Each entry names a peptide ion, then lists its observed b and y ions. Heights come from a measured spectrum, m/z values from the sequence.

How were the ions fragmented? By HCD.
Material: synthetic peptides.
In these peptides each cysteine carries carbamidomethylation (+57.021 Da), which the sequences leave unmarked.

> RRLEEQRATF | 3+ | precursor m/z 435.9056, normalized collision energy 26
157.108 15 b(2)^2+
166.086 100 y(1)
267.134 38 y(2)
278.172 55 b(4)^2+
342.693 77 b(5)^2+
406.722 6 b(6)^2+
494.272 11 y(4)
575.304 8 y(9)^2+
622.331 50 y(5)
751.373 40 y(6)
880.416 11 y(7)
993.500 8 y(8)

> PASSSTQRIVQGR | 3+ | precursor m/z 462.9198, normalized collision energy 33
169.097 11 b(2)
175.119 3 y(1)
232.140 2 y(2)
256.129 3 b(3)
360.199 2 y(3)
459.267 3 y(4)
479.283 1 y(8)^2+
522.799 5 y(9)^2+
566.315 10 y(10)^2+
572.352 3 y(5)
609.831 92 y(11)^2+
645.350 100 y(12)^2+

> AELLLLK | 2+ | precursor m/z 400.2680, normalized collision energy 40
147.113 96 y(1)
201.087 79 b(2)
260.197 100 y(2)
314.171 14 b(3)
373.281 44 y(3)
427.255 2 b(4)
486.365 25 y(4)
599.449 17 y(5)
728.492 3 y(6)

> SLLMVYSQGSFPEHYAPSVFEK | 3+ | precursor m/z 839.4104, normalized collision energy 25
147.113 4 y(1)
201.123 43 b(2)
276.155 4 y(2)
314.207 65 b(3)
423.224 6 y(3)
445.248 26 b(4)
522.292 1 y(4)
544.316 17 b(5)
609.324 2 y(5)
652.320 18 y(11)^2+
706.377 13 y(6)
707.380 6 b(6)
725.854 10 y(12)^2+
769.370 4 y(13)^2+
777.414 6 y(7)
794.412 2 b(7)
797.880 22 y(14)^2+
861.910 9 y(15)^2+
905.426 46 y(16)^2+
905.927 42 b(16)^2+
940.477 5 y(8)
986.957 100 y(17)^2+
1036.492 59 y(18)^2+
1077.536 3 y(9)
1102.012 36 y(19)^2+
1158.554 14 y(20)^2+
1303.632 10 y(11)
1594.754 2 y(14)

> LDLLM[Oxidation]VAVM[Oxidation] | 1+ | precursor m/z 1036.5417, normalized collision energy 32
166.053 35 y(1)
229.118 18 b(2)
265.122 39 y(2)
336.159 17 y(3)
342.202 100 b(3)
435.227 15 y(4)
455.286 38 b(4)
582.263 7 y(5)
602.322 50 b(5)
695.347 1 y(6)
701.390 19 b(6)
772.427 16 b(7)
871.496 1 b(8)

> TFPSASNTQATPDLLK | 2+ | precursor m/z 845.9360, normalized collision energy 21
147.113 1 y(1)
249.123 3 b(2)
260.197 1 y(2)
346.176 1 b(3)
373.281 1 y(3)
433.208 1 b(4)
504.245 1 b(5)
585.361 6 y(5)
591.277 1 b(6)
629.836 1 y(12)^2+
686.408 2 y(6)
705.320 1 b(7)
721.878 100 y(14)^2+
757.445 2 y(7)
795.412 2 y(15)^2+
806.368 1 b(8)
885.504 2 y(8)
934.427 1 b(9)
986.552 1 y(9)
1005.464 1 b(10)
1100.595 1 y(10)
1106.511 3 b(11)
1187.627 4 y(11)
1258.664 1 y(12)
1431.675 1 b(14)
1442.749 4 y(14)
1544.759 1 b(15)

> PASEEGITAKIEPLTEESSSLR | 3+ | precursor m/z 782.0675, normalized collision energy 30
169.097 57 b(2)
175.119 22 y(1)
256.129 27 b(3)
375.235 4 y(3)
385.172 20 b(4)
462.267 7 y(4)
514.214 24 b(5)
549.295 36 b(11)^2+
549.299 36 y(5)
559.788 39 y(10)^2+
571.236 13 b(6)
613.817 18 b(12)^2+
662.343 7 b(13)^2+
678.342 26 y(6)
684.320 17 b(7)
744.899 7 y(13)^2+
780.417 8 y(14)^2+
785.368 9 b(8)
807.384 31 y(7)
830.941 18 y(15)^2+
856.405 16 b(9)
887.483 8 y(16)^2+
908.432 53 y(8)
915.994 22 y(17)^2+
980.515 19 y(18)^2+
984.500 12 b(10)
1021.516 20 y(9)
1045.037 8 y(19)^2+
1088.553 46 y(20)^2+
1097.584 7 b(11)
1118.569 100 y(10)
1124.071 19 y(21)^2+
1226.626 15 b(12)
1247.611 39 y(11)
1360.695 22 y(12)
1488.790 6 y(13)